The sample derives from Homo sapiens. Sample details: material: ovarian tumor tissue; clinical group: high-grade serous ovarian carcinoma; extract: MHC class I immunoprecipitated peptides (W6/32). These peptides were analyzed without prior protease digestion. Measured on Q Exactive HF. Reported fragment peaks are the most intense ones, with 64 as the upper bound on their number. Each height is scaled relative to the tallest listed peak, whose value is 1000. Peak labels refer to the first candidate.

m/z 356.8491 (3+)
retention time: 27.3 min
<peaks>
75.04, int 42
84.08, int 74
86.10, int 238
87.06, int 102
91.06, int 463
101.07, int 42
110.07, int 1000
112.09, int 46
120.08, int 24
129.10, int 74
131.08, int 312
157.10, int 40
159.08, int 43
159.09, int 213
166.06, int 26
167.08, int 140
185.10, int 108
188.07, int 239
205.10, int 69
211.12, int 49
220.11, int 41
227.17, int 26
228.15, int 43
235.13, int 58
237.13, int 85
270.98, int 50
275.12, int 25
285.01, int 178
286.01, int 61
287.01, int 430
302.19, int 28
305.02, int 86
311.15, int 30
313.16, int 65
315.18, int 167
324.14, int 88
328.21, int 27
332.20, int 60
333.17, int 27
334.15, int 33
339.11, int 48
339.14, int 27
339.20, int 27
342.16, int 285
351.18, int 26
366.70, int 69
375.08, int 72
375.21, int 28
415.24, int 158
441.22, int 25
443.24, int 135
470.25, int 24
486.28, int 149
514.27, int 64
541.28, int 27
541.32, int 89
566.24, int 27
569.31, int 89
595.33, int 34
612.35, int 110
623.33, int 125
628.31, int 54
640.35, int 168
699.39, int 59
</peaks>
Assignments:
87.06 N immonium
101.07 Q immonium
110.07 H immonium
112.09 R-17 immonium
131.08 a2
159.08 b2
159.09 W immonium
205.10 y1
315.18 b3
324.14 y2-18
342.16 y2
351.18 prec-17^3
415.24 a4
441.22 y3
443.24 b4
470.25 internal RQAN
486.28 a5
514.27 b5
628.31 b6
Sequence: SARQANVHW (confidence 0.99)
PTMs: none; Chemical formula: C46H69N17O13; Matched intensity: 44%; Protein's organism: Homo sapiens; Order not fixed by the main ion series: S1-A2